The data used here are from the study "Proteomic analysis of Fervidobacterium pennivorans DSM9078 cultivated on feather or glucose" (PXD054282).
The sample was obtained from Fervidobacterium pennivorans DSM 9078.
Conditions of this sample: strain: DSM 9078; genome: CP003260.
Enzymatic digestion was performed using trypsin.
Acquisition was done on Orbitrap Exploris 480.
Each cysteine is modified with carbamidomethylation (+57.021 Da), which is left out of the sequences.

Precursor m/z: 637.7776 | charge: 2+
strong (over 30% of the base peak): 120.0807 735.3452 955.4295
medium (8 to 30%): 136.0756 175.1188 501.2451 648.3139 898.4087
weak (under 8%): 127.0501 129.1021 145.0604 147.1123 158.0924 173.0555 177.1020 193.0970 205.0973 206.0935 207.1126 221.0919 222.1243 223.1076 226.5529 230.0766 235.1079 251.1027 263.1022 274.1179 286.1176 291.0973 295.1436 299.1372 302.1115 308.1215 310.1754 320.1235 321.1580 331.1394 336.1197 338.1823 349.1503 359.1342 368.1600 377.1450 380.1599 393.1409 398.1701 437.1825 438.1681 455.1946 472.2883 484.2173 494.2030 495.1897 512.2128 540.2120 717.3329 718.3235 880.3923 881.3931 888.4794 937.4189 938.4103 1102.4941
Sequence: GDFGYSFYYR
Confidence in the match: 0.99
Modified residues: none; Elemental formula: C62H75N13O17; Calculated monoisotopic mass: 1273.5404 Da; Mass error: +0.2 ppm; Intensity explained: 88%; Measured neutral mass: 1273.541 Da; Order not fixed by the main ion series: G1-D2
Explained peaks:
mz,ion
120.0807,F immonium
136.0756,Y immonium
145.0604,a2
158.0924,y1-NH3
173.0555,b2
175.1188,y1
177.1020,internal-FG-CO
193.0970,internal-GY-CO
205.0973,internal-FG
207.1126,internal-SF-CO
221.0919,internal-GY
223.1076,internal-YS-CO
235.1079,internal-SF
251.1027,internal-YS
263.1022,internal-DF
302.1115,b3-H2O
308.1215,internal-GYS
320.1235,b3
321.1580,y2-NH3
338.1823,y2
349.1503,a4
359.1342,b4-H2O
368.1600,internal-FGY
377.1450,b4
380.1599,internal-YSF-H2O
398.1701,internal-YSF
455.1946,internal-FGYS
484.2173,y3-NH3
501.2451,y3
512.2128,a5
540.2120,b5
648.3139,y4
717.3329,y5-H2O
718.3235,y5-NH3
735.3452,y5
880.3923,y6-H2O
898.4087,y6
937.4189,y7-H2O
938.4103,y7-NH3
955.4295,y7
1102.4941,y8